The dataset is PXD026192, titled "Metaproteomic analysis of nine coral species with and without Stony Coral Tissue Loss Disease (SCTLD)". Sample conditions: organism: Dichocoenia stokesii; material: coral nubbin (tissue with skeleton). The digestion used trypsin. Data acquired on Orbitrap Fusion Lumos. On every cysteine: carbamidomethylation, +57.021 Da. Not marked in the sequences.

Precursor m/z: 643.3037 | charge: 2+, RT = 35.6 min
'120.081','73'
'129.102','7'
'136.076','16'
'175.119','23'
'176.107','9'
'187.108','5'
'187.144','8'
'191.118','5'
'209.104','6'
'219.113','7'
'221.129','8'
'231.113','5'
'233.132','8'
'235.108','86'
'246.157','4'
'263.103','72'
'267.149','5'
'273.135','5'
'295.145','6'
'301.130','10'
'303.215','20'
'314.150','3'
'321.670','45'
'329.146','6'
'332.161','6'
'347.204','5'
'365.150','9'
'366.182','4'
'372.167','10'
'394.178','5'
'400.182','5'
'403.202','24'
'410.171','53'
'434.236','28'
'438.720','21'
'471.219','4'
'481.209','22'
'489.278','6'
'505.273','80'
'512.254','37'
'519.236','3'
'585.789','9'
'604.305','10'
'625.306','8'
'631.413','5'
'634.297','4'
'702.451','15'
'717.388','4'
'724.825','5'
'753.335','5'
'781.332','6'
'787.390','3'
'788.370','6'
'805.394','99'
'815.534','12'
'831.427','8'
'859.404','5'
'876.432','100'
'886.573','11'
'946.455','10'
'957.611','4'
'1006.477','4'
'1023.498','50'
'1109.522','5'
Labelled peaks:
175.119  y1
246.157  y2
347.204  y3
434.236  y4
505.273  y5
321.670  y6++
805.394  y7
403.202  y7++
876.432  y8
438.720  y8++
1023.498  y9
512.254  y9++
585.789  y10++
263.103  b2
410.171  b3
481.209  b4
781.332  b6
625.306  y6-NH3
787.390  y7-H2O
788.370  y7-NH3
859.404  y8-NH3
1006.477  y9-NH3
235.108  a2
753.335  a6
634.297  parent-H2O++
191.118  internal-FA-CO
209.104  internal-HA
219.113  internal-FA
267.149  internal-FF-CO
273.135  internal-YH-CO
295.145  internal-FF
301.130  internal-YH
366.182  internal-FFA
372.167  internal-AYH
519.236  internal-FAYH
120.081  immonium F
136.076  immonium Y
Candidate: N[Deamidated]FFAYHASTAR
Match probability: 99%
Not ruled out: none
Precursor error: +3.2 ppm | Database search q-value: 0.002 | Order not fixed by the main ion series: none